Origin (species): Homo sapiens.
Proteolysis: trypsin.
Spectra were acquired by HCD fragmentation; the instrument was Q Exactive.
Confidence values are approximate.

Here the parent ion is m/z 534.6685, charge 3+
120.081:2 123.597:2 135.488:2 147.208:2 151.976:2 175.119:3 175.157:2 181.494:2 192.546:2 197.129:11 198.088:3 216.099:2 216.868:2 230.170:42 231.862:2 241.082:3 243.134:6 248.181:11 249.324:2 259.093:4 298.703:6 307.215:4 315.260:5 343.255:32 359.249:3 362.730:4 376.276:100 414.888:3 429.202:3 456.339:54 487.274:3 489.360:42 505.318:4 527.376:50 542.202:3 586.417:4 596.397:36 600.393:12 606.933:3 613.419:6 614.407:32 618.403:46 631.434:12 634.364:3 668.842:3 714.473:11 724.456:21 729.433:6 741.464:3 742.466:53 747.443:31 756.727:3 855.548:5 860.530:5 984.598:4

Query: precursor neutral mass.
From (m/z − 1.00728) × 3 we get 1600.984 Da.

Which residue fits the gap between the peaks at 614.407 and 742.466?
gap=128.059; residue=glutamine (Q); residue mass=128.059

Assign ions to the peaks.
376.276 is y1 | 456.339 is b2 | 742.466 is b5 | 527.376 is b3 | 618.403 is y3 | 230.170 is cleaved tag | 489.360 is y2 | 596.397 is b4-H2O | 343.255 is b1 | 614.407 is b4 | 747.443 is y4 | 724.456 is b5-H2O | 600.393 is y3-H2O | 714.473 is a5 | 729.433 is y4-H2O | 243.134 is int LE | 855.548 is b6 | 315.260 is a1 | 860.530 is y5 | 259.093 is int EE | 984.598 is b7 | 586.417 is a4 | 241.082 is int EE-H2O | 198.088 is int SQ-H2O | 359.249 is y1-NH3 | 216.099 is int SQ

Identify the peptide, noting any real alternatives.
[+229.1629]-LLASQLEEIK[+229.1629]
Est. probability: 99%